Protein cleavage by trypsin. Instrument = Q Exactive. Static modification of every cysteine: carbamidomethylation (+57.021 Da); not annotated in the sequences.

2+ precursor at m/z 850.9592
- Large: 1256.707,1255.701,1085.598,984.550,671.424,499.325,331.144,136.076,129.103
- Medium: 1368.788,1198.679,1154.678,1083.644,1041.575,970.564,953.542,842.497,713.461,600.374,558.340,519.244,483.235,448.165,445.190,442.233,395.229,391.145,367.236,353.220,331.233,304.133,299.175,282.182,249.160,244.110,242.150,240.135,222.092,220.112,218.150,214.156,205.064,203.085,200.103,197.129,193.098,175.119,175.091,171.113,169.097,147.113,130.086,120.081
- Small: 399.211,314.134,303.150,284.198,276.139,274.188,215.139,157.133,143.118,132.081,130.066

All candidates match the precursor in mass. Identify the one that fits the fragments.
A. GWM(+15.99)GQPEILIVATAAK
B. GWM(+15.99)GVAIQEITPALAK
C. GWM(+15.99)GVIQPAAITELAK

Option B. b and y ions matched: 5 for A, 13 for B and 8 for C.

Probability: 99%
Peaks accounted for: y1 +K (147.113), y2 +A (218.150), y3 +L (331.233), y5 +PA (499.325), y6 +T (600.374), y7 +I (713.461), y8 +E (842.497), y9 +Q (970.564), y10 +I (1083.644), y11 +A (1154.678), b2 +GW (244.110), b3 +M(+15.99) (391.145), b4 +G (448.165), y1-H2O (129.103), y1-NH3 (130.086), y9-NH3 (953.542), b5-CH4SO (483.235), int(PAL) (282.182), int(VAI) (284.198), int(M(+15.99)GV) (304.133), int(PALA) (353.220), int(AIQE) (442.233)